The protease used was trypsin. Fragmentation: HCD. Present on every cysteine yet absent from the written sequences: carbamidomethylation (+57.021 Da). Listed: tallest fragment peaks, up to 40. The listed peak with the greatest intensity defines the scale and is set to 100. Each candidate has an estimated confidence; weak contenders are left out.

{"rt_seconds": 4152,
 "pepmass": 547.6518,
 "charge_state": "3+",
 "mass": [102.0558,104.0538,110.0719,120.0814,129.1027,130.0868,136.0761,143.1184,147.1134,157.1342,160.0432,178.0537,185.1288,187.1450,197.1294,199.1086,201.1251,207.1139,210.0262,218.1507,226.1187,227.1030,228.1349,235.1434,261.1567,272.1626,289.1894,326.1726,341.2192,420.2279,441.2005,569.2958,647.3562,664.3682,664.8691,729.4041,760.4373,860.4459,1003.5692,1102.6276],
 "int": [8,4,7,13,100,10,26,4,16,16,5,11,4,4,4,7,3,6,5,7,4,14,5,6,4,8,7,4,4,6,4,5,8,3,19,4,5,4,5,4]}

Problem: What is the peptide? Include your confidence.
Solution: {"ALKPEVDKLNIMAAK": "firm, 99%"}

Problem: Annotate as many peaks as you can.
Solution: 102.06 immonium E | 104.05 immonium M | 129.10 y(1)-H2O+ | 130.09 y(1)-NH3+ | 147.11 y(1)+ | 157.13 a(2)+ | 185.13 b(2)+ | 197.13 b(4)-NH3++ | 201.13 y(2)-NH3+ | 218.15 y(2)+ | 261.16 b(5)-H2O++ | 272.16 y(3)-NH3+ | 289.19 y(3)+ | 326.17 internal-PEV | 341.22 internal-LNI | 420.23 y(4)+ | 441.20 internal-PEVD | 569.30 internal-PEVDK | 647.36 y(6)+ | 664.87 y(12)++ | 760.44 y(7)+ | 1003.57 y(9)+ | 1102.63 y(10)+

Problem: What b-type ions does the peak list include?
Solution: b2.